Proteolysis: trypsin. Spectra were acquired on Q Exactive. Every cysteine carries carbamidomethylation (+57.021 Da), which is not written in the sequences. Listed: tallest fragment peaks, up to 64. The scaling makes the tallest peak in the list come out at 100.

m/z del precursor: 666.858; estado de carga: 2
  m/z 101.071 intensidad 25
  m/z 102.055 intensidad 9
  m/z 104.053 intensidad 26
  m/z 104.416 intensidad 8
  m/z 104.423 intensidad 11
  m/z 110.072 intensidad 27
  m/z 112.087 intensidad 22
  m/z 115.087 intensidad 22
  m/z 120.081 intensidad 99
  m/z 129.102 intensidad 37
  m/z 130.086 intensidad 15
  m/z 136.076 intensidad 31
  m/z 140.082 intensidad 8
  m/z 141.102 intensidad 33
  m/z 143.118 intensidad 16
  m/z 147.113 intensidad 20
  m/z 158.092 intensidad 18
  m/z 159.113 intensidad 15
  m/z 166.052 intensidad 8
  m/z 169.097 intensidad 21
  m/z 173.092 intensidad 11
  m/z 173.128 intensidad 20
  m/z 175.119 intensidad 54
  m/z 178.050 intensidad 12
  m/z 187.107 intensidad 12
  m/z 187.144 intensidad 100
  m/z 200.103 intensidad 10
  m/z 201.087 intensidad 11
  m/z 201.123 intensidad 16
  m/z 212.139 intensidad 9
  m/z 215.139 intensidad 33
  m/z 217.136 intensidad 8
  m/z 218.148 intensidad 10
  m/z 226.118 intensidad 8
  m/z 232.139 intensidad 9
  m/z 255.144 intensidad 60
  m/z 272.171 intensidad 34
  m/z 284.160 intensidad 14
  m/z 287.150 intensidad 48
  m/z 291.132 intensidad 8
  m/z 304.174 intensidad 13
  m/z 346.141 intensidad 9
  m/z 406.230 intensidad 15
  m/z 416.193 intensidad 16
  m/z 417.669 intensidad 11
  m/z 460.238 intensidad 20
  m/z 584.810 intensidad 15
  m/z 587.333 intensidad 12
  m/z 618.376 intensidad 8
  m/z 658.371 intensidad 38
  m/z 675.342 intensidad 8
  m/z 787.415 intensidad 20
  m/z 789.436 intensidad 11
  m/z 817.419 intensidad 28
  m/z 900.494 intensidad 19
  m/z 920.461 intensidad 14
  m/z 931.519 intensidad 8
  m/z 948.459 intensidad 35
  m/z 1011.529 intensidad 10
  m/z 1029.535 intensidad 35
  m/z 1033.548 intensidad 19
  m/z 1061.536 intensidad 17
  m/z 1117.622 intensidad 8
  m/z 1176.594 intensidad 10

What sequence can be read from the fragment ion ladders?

Converting the precursor at m/z 666.858 (2+) to neutral mass gives 1331.701 Da.

y ions in order from the C-terminus, measured from water plus a proton (19.018):
y1 175.119: +156.101 = R
y2 272.171: +97.052 = P
y(n) 587.333: +315.162 = a stretch of undetermined residues
y(n) 658.371: +71.038 = A
y(n) 787.415: +129.044 = E
y(n) 900.494: +113.079 = L/I
y(n) 1029.535: +129.041 = E
Step from the last y ion to MH+: 303.17 = perhaps F + R (order unknown)

Stepping through the b ions from the N-terminus, beginning from a proton (1.007):
b2 304.174: +303.167 = perhaps F + R (order unknown)
b(n) 675.342: +371.168 = a stretch of undetermined residues
b(n) 817.419: +142.077 = perhaps A + A
b(n) 948.459: +131.040 = M
b(n) 1061.536: +113.077 = L/I
The gap from the last b ion to the whole peptide (MH+, less water) is 253.16, which corresponds to perhaps P + R (order unknown)

The complement of y 587.333 lies 71.04 from b 817.419: A

Together the steps give {303.167}ELEAAMLPR, with each open stretch written as its mass. Each L may be isoleucine.

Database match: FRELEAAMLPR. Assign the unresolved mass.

FR weighs 303.170, for the gap of 303.167.
Total: 1331.702 Da calculated, 1331.701 Da from the precursor.

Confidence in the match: 0.99
Explained peaks: {"175.119": "y1", "272.171": "y2", "587.333": "y5", "658.371": "y6", "787.415": "y7", "900.494": "y8", "1029.535": "y9", "304.174": "b2", "675.342": "b5", "817.419": "b7", "948.459": "b8", "1061.536": "b9", "158.092": "y1-NH3", "255.144": "y2-NH3", "1011.529": "y9-H2O", "584.810": "y10-NH3++", "287.150": "b2-NH3", "416.193": "b3-NH3", "920.461": "a8", "1033.548": "a9", "173.092": "internal-EA-CO", "201.087": "internal-EA", "102.055": "Imm-E", "104.053": "Imm-M", "112.087": "Imm-R-NH3", "120.081": "Imm-F"}